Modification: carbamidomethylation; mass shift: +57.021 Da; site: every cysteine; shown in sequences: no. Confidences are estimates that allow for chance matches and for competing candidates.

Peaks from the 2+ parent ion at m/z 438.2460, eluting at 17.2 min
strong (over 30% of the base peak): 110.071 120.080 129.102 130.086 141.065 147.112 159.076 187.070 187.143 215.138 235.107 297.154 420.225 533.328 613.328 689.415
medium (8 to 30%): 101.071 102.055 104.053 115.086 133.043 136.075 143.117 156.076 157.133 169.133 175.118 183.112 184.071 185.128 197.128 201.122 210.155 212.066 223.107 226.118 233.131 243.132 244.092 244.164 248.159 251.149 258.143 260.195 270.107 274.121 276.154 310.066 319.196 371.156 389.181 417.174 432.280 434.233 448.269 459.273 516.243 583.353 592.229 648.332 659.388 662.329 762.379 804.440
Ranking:
1. ADGVTLATK, 0.99
Formula: C37H66N10O14
Mass error: +1.7 ppm
Bonds covered: 8 of 8
Peptide ends: one end was not made by the enzyme
Residues the ladder does not order: none
What each peak is:
129.102: y1-H2O
147.112: y1
533.328: y5
689.415: y7
159.076: a2
130.086: y1-NH3
187.070: b2
248.159: y2
319.196: y3
244.092: b3
804.440: y8
258.143: int. GVT
432.280: y4

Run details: The sample was obtained from Actinia fragacea. Proteins were cut into peptides with trypsin. Source instrument: Q Exactive HF.